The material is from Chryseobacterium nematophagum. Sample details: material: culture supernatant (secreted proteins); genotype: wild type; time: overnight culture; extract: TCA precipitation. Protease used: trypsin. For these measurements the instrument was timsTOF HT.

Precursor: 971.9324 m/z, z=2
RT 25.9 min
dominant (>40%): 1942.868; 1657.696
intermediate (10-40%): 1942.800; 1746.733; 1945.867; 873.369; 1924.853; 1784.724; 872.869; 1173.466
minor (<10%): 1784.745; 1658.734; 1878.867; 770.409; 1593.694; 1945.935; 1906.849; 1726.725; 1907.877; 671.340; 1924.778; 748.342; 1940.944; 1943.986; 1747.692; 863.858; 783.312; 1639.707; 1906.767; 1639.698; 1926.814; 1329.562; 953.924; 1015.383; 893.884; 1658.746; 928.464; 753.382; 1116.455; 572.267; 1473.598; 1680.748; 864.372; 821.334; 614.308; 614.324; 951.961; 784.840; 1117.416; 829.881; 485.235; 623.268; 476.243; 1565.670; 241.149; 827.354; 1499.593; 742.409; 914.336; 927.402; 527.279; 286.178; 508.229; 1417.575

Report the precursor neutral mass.
A neutral mass of 1941.850 Da follows from (m/z − 1.00728) × 2.

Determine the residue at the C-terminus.
The residue is lysine (K).

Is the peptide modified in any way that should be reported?
Yes, it has carbamidomethylation on C14 and oxidation on M15.

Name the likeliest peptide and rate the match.
#1 VVSPSGSGVGTTMC(+57.02)M(+15.99)GNGTK | 95%

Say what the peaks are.
476.243 -> y5; 783.312 -> y7; 914.336 -> y8; 1015.383 -> y9; 1116.455 -> y10; 1173.466 -> y11; 1329.562 -> y13; 1473.598 -> y15; 1657.696 -> y17; 872.869 -> y18^2; 286.178 -> b3; 527.279 -> b6; 614.308 -> b7; 671.340 -> b8; 770.409 -> b9; 928.464 -> b11; 1593.694 -> y17-CH4SO; 1639.698 -> y17-H2O; 1726.725 -> y18-H2O; 863.858 -> y18-H2O^2; 864.372 -> y18-NH3^2; 742.409 -> a9; 1942.868 -> precursor; 485.235 -> int PSGSGV; 873.369 -> y18^2 iso1